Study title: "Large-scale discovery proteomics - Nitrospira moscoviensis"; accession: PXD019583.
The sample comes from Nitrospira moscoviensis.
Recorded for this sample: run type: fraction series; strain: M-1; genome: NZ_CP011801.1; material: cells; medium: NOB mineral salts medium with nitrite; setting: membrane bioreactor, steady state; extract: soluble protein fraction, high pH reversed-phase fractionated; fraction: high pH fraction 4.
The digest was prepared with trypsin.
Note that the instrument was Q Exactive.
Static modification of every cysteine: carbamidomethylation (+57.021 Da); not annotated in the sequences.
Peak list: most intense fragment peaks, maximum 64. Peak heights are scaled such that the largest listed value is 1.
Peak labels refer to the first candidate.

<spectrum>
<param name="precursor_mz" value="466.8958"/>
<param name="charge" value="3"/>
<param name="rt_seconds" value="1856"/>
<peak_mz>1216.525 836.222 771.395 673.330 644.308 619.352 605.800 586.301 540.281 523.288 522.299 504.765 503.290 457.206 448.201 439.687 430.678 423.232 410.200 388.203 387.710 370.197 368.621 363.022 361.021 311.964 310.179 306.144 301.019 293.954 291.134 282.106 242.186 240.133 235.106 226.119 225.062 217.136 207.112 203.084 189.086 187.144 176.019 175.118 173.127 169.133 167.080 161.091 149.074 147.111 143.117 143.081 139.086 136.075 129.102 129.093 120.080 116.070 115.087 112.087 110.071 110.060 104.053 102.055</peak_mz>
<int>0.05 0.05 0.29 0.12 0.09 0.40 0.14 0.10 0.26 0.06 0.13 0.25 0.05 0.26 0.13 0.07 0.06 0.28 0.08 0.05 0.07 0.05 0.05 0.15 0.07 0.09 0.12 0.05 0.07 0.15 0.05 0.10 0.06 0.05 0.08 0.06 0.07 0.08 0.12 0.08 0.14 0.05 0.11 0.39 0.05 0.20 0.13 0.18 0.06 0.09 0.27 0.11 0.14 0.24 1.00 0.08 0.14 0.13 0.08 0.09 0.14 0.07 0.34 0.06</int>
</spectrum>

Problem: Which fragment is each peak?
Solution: {"y1 +R": 175.12, "y7^2+": 387.71, "y8^2+ +A": 423.23, "y9^2+ +Y": 504.77, "y10^2+ +A": 540.28, "y11^2+ +M": 605.80, "b2 +TS": 189.09, "y6-17": 644.31, "a2": 161.09, "internal AYA": 306.14, "immonium E": 102.06, "immonium M": 104.05, "immonium R-17": 112.09, "immonium Y": 136.08}

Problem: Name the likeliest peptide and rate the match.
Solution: TSMAYALSGGERR - 99%

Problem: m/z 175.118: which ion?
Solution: m/z 175.118 is assigned as y1, that is, the last residue (R), charge 1+.

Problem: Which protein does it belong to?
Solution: Putative lipopolysaccharide transport protein B: ATP-binding component of ABC superfamily (lptB, A0A0K2G9P8), residues 151 to 163.